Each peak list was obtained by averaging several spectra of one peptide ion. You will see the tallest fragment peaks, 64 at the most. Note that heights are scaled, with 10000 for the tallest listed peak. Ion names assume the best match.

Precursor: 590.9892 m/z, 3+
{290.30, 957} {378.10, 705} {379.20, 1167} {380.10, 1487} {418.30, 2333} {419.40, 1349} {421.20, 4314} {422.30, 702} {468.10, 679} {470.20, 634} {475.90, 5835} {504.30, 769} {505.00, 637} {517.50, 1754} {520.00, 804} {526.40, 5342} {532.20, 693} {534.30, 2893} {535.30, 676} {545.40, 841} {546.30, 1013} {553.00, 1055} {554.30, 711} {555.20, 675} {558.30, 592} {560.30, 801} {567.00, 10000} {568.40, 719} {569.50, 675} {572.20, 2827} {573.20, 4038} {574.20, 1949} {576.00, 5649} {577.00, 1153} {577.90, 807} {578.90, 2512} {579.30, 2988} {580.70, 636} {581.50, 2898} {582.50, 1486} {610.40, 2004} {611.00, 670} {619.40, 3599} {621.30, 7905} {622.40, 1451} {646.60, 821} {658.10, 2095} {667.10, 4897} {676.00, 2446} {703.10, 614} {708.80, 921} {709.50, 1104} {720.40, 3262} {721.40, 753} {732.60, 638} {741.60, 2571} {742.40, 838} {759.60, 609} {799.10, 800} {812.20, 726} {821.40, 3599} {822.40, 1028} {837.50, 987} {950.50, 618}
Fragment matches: 290.30 y2 +DR, 421.20 y3 +M, 534.30 y4 +I, 621.30 y5 +S, 720.40 y6 +V, 821.40 y7 +T, 759.60 y13++, 581.50 b5, 709.50 b6 +Q, 837.50 b7 +Q, 950.50 b8 +L, 475.90 b8++, 526.40 b9++ +T, 576.00 b10++ +V, 619.40 b11++ +S, 676.00 b12++ +I, 741.60 b13++ +M, 517.50 b9-H2O++, 567.00 b10-H2O++, 610.40 b11-H2O++, 667.10 b12-H2O++, 732.60 b13-H2O++, 799.10 b14++ or y14-H2O++, 422.30 y3 isotope, 535.30 y4 isotope, 582.50 b5 isotope, 622.40 y5 isotope, 721.40 y6 isotope, 822.40 y7 isotope
Rank 1: RPDVLQQLTVSIMDR
Reliability: 99%
Mods: none
Chemical formula: C75H131N23O24S
Bonds covered: 10 of 14
Protein: Complement factor D (Cfd, P32038)
Protein positions: 163-177
Taxon: Rattus norvegicus

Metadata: Taxon: Rattus norvegicus. How were the ions fragmented? By CID. The fragment scans are low resolution (about ±0.5 m/z).